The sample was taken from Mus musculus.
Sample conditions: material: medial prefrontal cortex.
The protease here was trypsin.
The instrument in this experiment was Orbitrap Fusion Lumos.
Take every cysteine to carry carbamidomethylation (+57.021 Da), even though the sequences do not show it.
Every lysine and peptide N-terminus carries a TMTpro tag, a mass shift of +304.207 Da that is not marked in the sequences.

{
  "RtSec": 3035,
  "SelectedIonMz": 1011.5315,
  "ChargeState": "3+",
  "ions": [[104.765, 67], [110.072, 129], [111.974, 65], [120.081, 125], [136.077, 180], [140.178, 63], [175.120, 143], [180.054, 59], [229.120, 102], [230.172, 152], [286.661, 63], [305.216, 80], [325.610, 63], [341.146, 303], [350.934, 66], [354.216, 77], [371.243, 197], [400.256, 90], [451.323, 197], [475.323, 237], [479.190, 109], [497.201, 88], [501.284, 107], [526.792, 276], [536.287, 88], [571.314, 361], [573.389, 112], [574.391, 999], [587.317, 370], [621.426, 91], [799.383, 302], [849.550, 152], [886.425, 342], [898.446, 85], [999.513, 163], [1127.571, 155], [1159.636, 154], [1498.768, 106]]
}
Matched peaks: 136.077 is imm(Y), 175.120 is y1, 229.120 is internal VE, 305.216 is intact tag, 341.146 is internal PQD, 354.216 is y3-NH3, 371.243 is y3, 475.323 is b2, 574.391 is b3, 587.317 is y5, 886.425 is y8, 999.513 is y9, 1127.571 is y10, 1159.636 is b9, 1498.768 is y13
Peptide candidates:
  AVVPQDSSAYLVEEIQLSPDSEPVR (confidence 90%)
Modified residues: only the fixed ones
Elemental formula: C127[13C]7H215N31[15N]2O46
Calculated monoisotopic mass: 3031.5675 Da
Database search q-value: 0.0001
Protein: Semaphorin-4A (Sema4a, Q62178)
Location: 446-470
Stretches of unproven order: A1-V2, P4-A9, Y10-V12, E13-I15, S18-D20, S21-E22, P23-V24